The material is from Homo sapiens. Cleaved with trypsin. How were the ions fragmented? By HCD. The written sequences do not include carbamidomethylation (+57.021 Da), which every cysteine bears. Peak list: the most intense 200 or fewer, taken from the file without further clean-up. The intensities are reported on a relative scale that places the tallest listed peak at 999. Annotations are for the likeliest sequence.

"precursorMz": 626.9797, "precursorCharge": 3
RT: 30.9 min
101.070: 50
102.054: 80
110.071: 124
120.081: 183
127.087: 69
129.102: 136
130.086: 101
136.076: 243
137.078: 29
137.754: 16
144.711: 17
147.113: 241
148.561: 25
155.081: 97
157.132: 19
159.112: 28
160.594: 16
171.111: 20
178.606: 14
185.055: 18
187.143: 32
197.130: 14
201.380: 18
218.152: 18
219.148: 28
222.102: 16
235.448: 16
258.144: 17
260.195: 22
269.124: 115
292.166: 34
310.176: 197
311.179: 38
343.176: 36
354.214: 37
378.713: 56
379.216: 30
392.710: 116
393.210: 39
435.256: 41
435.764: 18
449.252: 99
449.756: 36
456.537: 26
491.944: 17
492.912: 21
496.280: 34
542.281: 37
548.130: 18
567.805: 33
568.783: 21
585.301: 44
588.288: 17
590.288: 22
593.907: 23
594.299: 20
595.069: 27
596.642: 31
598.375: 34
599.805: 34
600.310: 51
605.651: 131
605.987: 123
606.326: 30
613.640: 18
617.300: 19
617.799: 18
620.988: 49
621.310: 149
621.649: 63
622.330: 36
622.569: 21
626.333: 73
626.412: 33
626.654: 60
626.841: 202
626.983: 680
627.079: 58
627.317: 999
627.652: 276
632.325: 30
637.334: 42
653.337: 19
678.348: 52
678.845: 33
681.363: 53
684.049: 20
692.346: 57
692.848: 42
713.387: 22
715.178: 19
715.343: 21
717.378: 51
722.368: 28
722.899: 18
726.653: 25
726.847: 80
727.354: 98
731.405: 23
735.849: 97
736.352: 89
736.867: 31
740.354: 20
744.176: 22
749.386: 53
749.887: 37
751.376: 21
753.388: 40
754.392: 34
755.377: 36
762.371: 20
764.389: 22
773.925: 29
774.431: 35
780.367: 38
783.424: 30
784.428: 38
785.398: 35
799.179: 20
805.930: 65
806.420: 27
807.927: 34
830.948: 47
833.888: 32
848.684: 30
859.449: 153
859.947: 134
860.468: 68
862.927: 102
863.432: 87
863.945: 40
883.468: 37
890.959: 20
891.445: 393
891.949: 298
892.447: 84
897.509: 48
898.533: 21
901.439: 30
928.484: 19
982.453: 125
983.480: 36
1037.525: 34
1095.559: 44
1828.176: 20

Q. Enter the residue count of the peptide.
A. 17 amino acid residues.

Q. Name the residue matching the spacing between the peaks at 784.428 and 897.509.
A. A residue mass of 113.084, that of leucine or isoleucine (L/I), matches the observed gap of 113.081.

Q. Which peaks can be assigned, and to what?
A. 627.32 p^3 iso1; 626.98 p^3; 891.45 y16^2; 891.95 y16^2 iso1; 627.65 p^3 iso2; 136.08 imm. Y; 147.11 y1; 310.18 y2; 859.45 y16-CH4SO^2; 621.31 p-NH3^3; 129.10 y1-H2O; 859.95 y16-CH4SO^2 iso1; 605.65 p-CH4SO^3; 982.45 y9; 605.99 p-CH4SO^3 iso1; 392.71 b7^2; 269.12 b3; 862.93 y15^2; 130.09 y1-NH3; 449.25 b8^2; 727.35 b14-NH3^2; 155.08 b2; 735.85 b14^2; 736.35 b14^2 iso1; 863.43 y15^2 iso1; 892.45 y16^2 iso2; 726.85 b14-H2O^2; 102.05 imm. E; 127.09 a2; 805.93 y14^2; 621.65 p-NH3^3 iso1; 692.35 b13^2; 681.36 y6; 749.39 y13^2; 101.07 imm. Q; 620.99 p-H2O^3; 897.51 b8; 692.85 b13^2 iso1; 393.21 b7^2 iso1; 784.43 b7; 311.18 y2 iso1; 749.89 y13^2 iso1; 542.28 b10^2; 449.76 b8^2 iso1; 343.18 b6^2; 785.40 b15^2; 496.28 y4; 599.81 b11^2; 292.17 y2-H2O; 606.33 p-CH4SO^3 iso2; 137.08 imm. Y iso1; 171.11 internal IG; 740.35 y13-H2O^2

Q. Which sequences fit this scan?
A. PGNIM(+15.99)RVIGEDGQSVYK, fairly confident

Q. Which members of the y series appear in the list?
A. y1, y2, y4, y6, y9, y13, y14, y15 and y16.

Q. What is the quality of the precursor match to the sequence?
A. Calc. m/z 626.9841, error -7.1 ppm.

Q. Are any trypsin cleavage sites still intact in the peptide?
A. 1 in total, after R6.